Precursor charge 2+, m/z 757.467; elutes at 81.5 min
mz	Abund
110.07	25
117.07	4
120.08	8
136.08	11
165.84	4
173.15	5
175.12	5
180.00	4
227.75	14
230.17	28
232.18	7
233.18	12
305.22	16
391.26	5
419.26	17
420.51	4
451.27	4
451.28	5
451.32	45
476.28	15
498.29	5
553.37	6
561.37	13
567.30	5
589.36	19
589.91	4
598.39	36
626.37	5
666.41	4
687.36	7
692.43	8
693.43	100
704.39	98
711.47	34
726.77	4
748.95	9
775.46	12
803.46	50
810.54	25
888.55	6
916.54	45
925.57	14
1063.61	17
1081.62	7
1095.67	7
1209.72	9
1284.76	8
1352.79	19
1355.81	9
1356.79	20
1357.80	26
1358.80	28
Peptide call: [+304.2071]-NGLDVLFK[+304.2071]
Match confidence: 0.99
Modifications: a TMTpro tag on the N-terminus and a TMTpro tag on K8; Molecular formula: C58[13C]14H118N12[15N]4O18; Intensity explained: 55%; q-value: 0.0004; From protein: Mitochondrial 2-oxoglutarate/malate carrier protein (SLC25A11, Q02978); Protein's organism: Homo sapiens
Peak identities:
* 451.32 = y1
* 598.39 = y2
* 711.47 = y3
* 810.54 = y4
* 925.57 = y5
* 1095.67 = y7
* 419.26 = b1
* 476.28 = b2
* 589.36 = b3
* 704.39 = b4
* 803.46 = b5
* 916.54 = b6
* 1063.61 = b7
* 687.36 = b4-NH3
* 391.26 = a1
* 561.37 = a3
* 775.46 = a5
* 888.55 = a6
* 748.95 = parent-NH3++
* 120.08 = imm. F
* 305.22 = cleaved tag

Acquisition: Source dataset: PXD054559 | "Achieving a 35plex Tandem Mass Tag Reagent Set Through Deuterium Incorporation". Sample species: Homo sapiens. Recorded for this sample: material: cells. Proteins were cut into peptides with trypsin. The experiment used HCD for fragmentation.